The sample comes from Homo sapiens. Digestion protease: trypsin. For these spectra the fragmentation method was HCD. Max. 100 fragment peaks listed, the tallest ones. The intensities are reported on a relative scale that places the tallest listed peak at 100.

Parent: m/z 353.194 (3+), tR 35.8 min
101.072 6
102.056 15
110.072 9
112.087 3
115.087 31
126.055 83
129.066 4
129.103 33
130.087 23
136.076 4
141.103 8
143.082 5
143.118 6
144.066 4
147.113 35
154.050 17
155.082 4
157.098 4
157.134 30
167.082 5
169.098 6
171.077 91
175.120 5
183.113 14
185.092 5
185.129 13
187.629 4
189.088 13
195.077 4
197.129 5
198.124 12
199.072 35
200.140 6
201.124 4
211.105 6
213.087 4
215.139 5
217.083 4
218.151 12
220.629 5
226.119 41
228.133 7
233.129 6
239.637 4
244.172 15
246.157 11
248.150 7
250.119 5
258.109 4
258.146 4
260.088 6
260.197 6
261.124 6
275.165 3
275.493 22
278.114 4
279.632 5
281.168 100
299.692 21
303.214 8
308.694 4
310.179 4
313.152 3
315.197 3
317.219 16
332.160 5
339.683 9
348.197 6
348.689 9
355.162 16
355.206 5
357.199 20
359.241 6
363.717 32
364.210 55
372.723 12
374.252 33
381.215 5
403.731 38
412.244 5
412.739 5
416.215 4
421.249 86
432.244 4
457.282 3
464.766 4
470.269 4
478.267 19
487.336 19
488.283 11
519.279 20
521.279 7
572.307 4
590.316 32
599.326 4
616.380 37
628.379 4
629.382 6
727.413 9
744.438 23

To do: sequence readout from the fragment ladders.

Precursor neutral mass is 1056.560 Da (m/z 353.194, charge state 3+).

y series (read from the C-terminus; start 19.018, water plus a proton):
y1 147.113: +128.095 = K
y2 303.214: +156.101 = R
y3 374.252: +71.038 = A
y4 487.336: +113.084 = L/I
y5 616.380: +129.044 = E
y6 744.438: +128.058 = Q
From the last y ion to the intact peptide (MH+): 313.13 = an unread stretch

Reading, N- to C-terminus: <313.13>QELARK (unresolved stretches are given as masses). Mass does not tell L from I, so L stands for either.

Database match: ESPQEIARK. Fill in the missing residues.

313.13 = ESP (calculated 313.127)
Calculated mass 1056.556 Da; observed 1056.560 Da.

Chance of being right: 0.99
Peaks accounted for:
mz,ion
101.07,Q immonium
102.06,a1
112.09,R-NH3 immonium
129.10,y1-H2O
130.09,y1-NH3
147.11,y1
187.63,y3^2
189.09,a2
199.07,b2-H2O
217.08,b2
244.17,y4^2
281.17,y7^3
299.69,y5-H2O^2
303.21,y2
308.69,y5^2
310.18,y8^3
313.15,internal SPQ
355.16,internal PQE
363.72,y6-H2O^2
364.21,y6-NH3^2
372.72,y6^2
374.25,y3
412.24,y7-H2O^2
412.74,y7-NH3^2
421.25,y7^2
464.77,y8^2
487.34,y4
616.38,y5
727.41,y6-NH3
744.44,y6